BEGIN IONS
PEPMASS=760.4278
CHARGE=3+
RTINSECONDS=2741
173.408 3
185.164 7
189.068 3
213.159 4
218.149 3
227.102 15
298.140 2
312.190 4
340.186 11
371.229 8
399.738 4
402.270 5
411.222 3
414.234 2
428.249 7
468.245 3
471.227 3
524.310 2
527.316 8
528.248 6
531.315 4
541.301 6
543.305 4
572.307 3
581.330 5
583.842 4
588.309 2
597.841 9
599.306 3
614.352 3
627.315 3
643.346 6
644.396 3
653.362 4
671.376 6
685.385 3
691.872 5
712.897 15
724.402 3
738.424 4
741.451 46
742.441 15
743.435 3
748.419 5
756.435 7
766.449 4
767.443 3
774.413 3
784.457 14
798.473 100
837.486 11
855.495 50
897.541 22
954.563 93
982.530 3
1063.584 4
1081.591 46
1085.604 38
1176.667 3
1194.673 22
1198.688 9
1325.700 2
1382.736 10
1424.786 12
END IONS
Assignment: IVGSAVSGLAPEIMGVGPIEAIAK - confident, 99%
Modifications: none; Calculated monoisotopic mass: 2278.2607 Da; From protein: Beta-ketoadipyl-CoA thiolase (pcaF2, A0A0D8FSY7); Protein positions: 269-292; Observed mass: 2278.262 Da; Stretches of unproven order: I1-V2, G3-A5, P11-E12, A21-I22, A23-K24
Annotation: 218.15 = y2, 402.27 = y4, 531.32 = y5, 644.40 = y6, 741.45 = y7, 371.23 = y7 2+, 798.47 = y8, 399.74 = y8 2+, 897.54 = y9, 954.56 = y10, 1085.60 = y11, 543.31 = y11 2+, 1198.69 = y12, 1424.79 = y14, 712.90 = y14 2+, 748.42 = y15 2+, 213.16 = b2, 428.25 = b5, 527.32 = b6, 614.35 = b7, 671.38 = b8, 784.46 = b9, 855.50 = b10, 1081.59 = b12, 1194.67 = b13, 1325.70 = b14, 1382.74 = b15, 653.36 = b8-H2O, 766.45 = b9-H2O, 837.49 = b10-H2O, 1063.58 = b12-H2O, 1176.67 = b13-H2O, 185.16 = a2, 189.07 = internal MG, 227.10 = internal PE, 298.14 = internal APE, 340.19 = internal PEI, 411.22 = internal LAPE, 471.23 = internal PEIM, 524.31 = internal PIEAI, 528.25 = internal PEIMG, 627.32 = internal PEIMGV

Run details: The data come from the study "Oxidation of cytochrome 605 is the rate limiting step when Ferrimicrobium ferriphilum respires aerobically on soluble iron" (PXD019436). The sample under study is from Ferrimicrobium acidiphilum DSM 19497. Recorded for this sample: strain: DSM 19497; material: cells. Proteins were cut into peptides with trypsin. Measured on Orbitrap Fusion (HCD).